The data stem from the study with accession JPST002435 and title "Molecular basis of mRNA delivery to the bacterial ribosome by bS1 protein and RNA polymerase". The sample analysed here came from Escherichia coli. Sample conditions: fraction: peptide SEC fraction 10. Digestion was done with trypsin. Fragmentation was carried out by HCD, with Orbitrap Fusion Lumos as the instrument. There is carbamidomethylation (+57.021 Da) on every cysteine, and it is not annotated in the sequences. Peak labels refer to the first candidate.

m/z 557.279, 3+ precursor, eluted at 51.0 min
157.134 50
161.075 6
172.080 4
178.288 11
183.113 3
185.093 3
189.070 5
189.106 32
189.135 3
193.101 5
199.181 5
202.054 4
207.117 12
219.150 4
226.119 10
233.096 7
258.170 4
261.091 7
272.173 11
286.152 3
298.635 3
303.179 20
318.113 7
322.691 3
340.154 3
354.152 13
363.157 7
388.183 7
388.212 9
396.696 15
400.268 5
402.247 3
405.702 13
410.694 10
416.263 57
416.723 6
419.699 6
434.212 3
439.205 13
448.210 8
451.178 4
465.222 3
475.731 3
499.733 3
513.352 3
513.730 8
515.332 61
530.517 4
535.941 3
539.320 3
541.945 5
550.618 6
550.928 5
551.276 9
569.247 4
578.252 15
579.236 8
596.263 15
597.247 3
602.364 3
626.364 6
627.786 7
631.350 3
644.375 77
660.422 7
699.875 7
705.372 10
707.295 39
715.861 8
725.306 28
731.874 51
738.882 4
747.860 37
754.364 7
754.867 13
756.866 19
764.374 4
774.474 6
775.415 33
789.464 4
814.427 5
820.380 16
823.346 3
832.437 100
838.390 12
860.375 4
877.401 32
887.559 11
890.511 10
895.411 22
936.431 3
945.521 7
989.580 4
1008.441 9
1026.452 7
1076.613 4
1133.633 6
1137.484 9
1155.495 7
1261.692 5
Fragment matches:
y1 +R[+14.0157]	189.14
y2 +N	303.18
y3 +L	416.26
y4 +V	515.33
y4^2	258.17
y5 +E	644.38
y5^2	322.69
y6 +M	775.42
y6^2	388.21
y7 +G	832.44
y7^2	416.72
y8 +I	945.52
y12^2	705.37
b2 +EM	261.09
b5 +AHQ	597.25
b6 +Q	725.31
b6^2	363.16
b7 +I	838.39
b7^2	419.70
b8 +G	895.41
b8^2	448.21
b9 +M	1026.45
b9^2	513.73
b10 +E	1155.50
b10^2	578.25
b11^2 +V	627.79
y2-17	286.15
y5-18	626.36
y7-18	814.43
b4-18	451.18
b5-18	579.24
b6-18	707.30
b6-18^2	354.15
b7-18	820.38
b7-18^2	410.69
b8-18	877.40
b8-18^2	439.21
b9-18	1008.44
b10-18	1137.48
b10-18^2	569.25
a2	233.10
p-18^3	551.28
internal GM-28	161.08
internal GM	189.07
internal GME	318.11
internal AHQQ	465.22
Top hit: EMAHQQIGMEVLNR[+14.0157]
Conf.: 90%
Alternative assignments: none
Modifications: methylation on R14 | Formula: C69H116N22O22S2 | Monoisotopic mass: 1668.8076 Da | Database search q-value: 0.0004 | Protein: Translation initiation factor IF-3 (infC, P0A709) | Position in protein: 134-147 | Taxon: Escherichia coli